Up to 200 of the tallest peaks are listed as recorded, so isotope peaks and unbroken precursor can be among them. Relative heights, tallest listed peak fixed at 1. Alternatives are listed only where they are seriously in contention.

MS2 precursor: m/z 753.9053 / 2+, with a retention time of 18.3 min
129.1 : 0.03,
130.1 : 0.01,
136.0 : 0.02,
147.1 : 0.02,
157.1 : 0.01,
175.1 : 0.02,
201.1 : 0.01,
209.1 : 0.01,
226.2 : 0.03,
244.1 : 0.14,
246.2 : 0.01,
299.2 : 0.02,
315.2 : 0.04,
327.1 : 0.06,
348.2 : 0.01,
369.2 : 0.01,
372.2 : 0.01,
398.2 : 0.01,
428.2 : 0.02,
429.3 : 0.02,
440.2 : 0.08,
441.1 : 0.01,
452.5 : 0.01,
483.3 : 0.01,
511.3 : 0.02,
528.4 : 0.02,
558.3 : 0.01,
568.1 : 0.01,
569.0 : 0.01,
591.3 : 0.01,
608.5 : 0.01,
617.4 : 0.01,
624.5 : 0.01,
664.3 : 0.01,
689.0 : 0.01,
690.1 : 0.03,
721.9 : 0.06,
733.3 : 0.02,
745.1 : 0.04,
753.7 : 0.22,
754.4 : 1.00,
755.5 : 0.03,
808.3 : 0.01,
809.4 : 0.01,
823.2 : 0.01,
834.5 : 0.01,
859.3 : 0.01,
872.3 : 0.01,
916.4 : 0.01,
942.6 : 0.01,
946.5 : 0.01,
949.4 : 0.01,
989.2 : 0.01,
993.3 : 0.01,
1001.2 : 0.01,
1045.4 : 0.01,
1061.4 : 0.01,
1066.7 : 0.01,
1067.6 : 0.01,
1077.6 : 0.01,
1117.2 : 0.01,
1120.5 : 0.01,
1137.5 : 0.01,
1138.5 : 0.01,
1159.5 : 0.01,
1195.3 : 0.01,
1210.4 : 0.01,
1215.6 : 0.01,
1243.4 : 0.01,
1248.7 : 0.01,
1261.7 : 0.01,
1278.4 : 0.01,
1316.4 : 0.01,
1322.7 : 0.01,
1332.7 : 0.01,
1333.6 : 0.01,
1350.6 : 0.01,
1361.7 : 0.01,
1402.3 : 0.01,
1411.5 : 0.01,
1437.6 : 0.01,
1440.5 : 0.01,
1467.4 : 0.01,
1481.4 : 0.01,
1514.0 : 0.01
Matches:
- SPNAAEEHLKALAR (90%)
Modified residues: none
Formula: C64H107N21O21
Theoretical neutral mass: 1505.7950 Da
Intensity explained: 6%
Bond coverage: 8 of 13
Neutral mass: 1505.796 Da
Fragment annotation: 175.1 y1+ | 246.2 y2+ | 299.2 b3+ | 558.3 y5+ | 745.1 p-H2O++ | 949.4 b9+ | 1066.7 y9+ | 1077.6 b10+ | 1137.5 y10+ | 1261.7 b12+ | 1322.7 y12+ | 1332.7 b13+

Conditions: Digestion was done with trypsin. Mass spectrometer Orbitrap Fusion, fragmentation HCD. Low-resolution MS/MS; allow 0.5 m/z on fragment masses.